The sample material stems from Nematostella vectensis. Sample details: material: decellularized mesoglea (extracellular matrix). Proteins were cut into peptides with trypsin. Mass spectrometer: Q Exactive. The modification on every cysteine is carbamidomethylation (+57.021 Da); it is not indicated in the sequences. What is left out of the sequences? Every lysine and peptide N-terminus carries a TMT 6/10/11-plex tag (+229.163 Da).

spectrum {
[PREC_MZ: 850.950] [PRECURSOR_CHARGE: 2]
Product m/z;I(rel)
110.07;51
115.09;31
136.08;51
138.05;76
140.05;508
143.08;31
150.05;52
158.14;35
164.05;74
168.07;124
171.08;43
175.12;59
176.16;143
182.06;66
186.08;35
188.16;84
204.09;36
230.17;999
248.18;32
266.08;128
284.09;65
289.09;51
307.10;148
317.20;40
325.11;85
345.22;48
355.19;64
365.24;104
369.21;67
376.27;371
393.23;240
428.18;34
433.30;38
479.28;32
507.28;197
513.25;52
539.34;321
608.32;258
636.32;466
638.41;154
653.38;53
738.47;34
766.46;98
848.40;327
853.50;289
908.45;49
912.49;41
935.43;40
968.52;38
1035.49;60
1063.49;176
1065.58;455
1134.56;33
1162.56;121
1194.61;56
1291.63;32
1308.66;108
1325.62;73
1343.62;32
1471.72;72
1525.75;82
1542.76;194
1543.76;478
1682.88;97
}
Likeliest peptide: YNEPDSQVYK - near certain
Mods: only the fixed ones
Molecular formula: C71[13C]8H119N15[15N]2O24
Calculated monoisotopic mass: 1699.8823 Da
Matched intensity: 60%
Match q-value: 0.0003
Protein match: Polybromo-1 (NEMVEDRAFT_v1g127783, A7SQM8)
Taxon: Nematostella vectensis
Order not fixed by the main ion series: none
Identified fragments:
  376.27 y1+
  539.34 y2+
  638.41 y3+
  766.46 y4+
  853.50 y5+
  968.52 y6+
  1065.58 y7+
  1194.61 y8+
  1308.66 y9+
  393.23 b1+
  507.28 b2+
  636.32 b3+
  848.40 b5+
  935.43 b6+
  1063.49 b7+
  1162.56 b8+
  1325.62 b9+
  1291.63 y9-NH3+
  365.24 a1+
  479.28 a2+
  608.32 a3+
  1035.49 a7+
  1134.56 a8+
  428.18 internal-PDSQ
  136.08 immonium Y
  230.17 intact tag